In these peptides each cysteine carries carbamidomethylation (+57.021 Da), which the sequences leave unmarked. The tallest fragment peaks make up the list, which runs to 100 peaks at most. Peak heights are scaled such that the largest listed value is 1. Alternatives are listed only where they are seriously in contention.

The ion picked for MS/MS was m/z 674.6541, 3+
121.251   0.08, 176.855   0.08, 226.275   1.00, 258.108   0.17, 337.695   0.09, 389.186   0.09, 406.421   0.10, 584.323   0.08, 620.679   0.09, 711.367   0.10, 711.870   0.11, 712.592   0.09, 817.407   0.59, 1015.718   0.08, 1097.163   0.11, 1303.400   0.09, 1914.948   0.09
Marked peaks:
| m/z | ion |
|---|---|
| 711.367 | y11^2+ |
| 817.407 | y13^2+ |
| 258.108 | b3 |
| 711.870 | y11^2+ iso1 |
Match: ADAMPDFEWTGPLRPYR - tentative, 60%

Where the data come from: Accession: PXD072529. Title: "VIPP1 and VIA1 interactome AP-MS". The study's record names Synechocystis sp. PCC 6803 and Chlamydomonas reinhardtii. Sample details: extract: co-immunoprecipitation eluate, in-gel trypsin digest. Protease: trypsin. Fragmentation used: HCD.